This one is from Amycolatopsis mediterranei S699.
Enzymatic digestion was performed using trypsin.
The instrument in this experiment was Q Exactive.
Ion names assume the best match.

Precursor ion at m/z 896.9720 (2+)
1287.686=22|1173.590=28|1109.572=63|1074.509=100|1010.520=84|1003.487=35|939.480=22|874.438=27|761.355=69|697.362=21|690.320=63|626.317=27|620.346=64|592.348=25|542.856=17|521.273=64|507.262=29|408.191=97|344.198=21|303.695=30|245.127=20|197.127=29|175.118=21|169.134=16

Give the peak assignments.
175.118 y1 | 690.320 y6 | 761.355 y7 | 874.438 y8 | 1003.487 y9 | 1074.509 y10 | 1173.590 y11 | 197.127 b2 | 344.198 b3 | 507.262 b4 | 620.346 b5 | 697.362 y7-CH4SO | 939.480 y9-CH4SO | 1010.520 y10-CH4SO | 169.134 a2 | 592.348 a5 | 245.127 int PF | 408.191 int PFY | 521.273 int PFYL

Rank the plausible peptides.
VPFYLVAELAPEM[Oxidation]AAR - confident, 99%

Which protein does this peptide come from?
Short-chain dehydrogenase/reductase SDR (RAM_10280, A0A9R0NTZ2), residues 107 to 122.

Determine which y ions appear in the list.
y1, y6, y7, y8, y9, y10 and y11.